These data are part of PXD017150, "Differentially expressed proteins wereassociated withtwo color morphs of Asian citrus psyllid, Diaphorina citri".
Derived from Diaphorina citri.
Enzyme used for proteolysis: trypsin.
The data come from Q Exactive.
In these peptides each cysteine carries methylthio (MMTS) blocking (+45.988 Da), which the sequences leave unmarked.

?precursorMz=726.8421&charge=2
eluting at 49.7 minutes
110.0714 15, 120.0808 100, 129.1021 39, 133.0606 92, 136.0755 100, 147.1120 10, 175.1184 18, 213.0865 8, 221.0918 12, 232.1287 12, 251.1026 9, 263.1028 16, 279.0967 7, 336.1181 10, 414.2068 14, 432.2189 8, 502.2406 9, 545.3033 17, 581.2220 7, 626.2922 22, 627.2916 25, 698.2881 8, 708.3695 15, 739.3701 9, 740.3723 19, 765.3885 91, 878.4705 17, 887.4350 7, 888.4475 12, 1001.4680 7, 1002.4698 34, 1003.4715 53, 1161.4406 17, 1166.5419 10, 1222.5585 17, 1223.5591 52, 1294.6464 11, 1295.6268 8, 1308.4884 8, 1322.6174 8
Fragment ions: y1 +N (133.0606); y2 +V (232.1287); b4 (414.2068); b6 +PD (626.2922); b7 +I (739.3701); b9 +FD (1001.4680); int. DYG (336.1181); imm F (120.0808); imm Y (136.0755)
Suggested sequence: ARGEPDIFDYGVN - near certain
Molecular formula: C64H93N17O22; Calculated mass: 1451.6681 Da; Explained intensity: 39%; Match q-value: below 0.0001; Taxon: Diaphorina citri; Residues whose order the peaks leave open: A1-E4, P5-D6, F8-D9, Y10-G11